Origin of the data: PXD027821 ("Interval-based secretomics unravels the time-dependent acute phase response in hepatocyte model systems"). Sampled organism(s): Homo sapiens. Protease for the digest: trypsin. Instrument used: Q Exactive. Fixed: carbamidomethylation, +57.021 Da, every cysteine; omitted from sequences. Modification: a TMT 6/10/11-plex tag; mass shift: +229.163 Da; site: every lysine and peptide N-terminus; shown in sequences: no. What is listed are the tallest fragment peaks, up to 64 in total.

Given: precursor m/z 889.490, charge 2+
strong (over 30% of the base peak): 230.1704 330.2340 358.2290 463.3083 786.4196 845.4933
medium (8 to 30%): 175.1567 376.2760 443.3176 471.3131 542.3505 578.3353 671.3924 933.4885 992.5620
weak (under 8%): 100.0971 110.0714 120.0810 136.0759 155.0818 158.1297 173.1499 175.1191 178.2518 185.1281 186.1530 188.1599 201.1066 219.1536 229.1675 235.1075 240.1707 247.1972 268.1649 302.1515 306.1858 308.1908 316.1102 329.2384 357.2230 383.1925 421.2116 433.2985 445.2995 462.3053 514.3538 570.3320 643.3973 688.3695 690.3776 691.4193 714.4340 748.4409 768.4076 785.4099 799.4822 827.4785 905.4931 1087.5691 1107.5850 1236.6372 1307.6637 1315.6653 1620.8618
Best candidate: QIAEDFPGIDSK (near certain)
Mods: only the fixed ones | Molecular formula: C74[13C]8H130N16[15N]2O25 | Theoretical neutral mass: 1776.9664 Da | Share of listed intensity explained: 83% | Source protein: Stromelysin-1 (MMP3, P08254) | Taxon: Homo sapiens | Precursor neutral mass: 1776.965 Da
Labelled peaks: [(376.2760, "y1"), (463.3083, "y2"), (578.3353, "y3"), (691.4193, "y4"), (748.4409, "y5"), (845.4933, "y6"), (992.5620, "y7"), (1107.5850, "y8"), (1236.6372, "y9"), (1307.6637, "y10"), (358.2290, "b1"), (471.3131, "b2"), (542.3505, "b3"), (671.3924, "b4"), (786.4196, "b5"), (933.4885, "b6"), (1087.5691, "b8"), (1315.6653, "b10"), (445.2995, "y2-H2O"), (827.4785, "y6-H2O"), (768.4076, "b5-H2O"), (330.2340, "a1"), (443.3176, "a2"), (514.3538, "a3"), (643.3973, "a4"), (905.4931, "a6"), (155.0818, "internal PG"), (185.1281, "internal IA"), (268.1649, "internal PGI"), (302.1515, "internal FPG"), (383.1925, "internal PGID"), (120.0810, "imm(F)"), (230.1704, "cleaved tag")]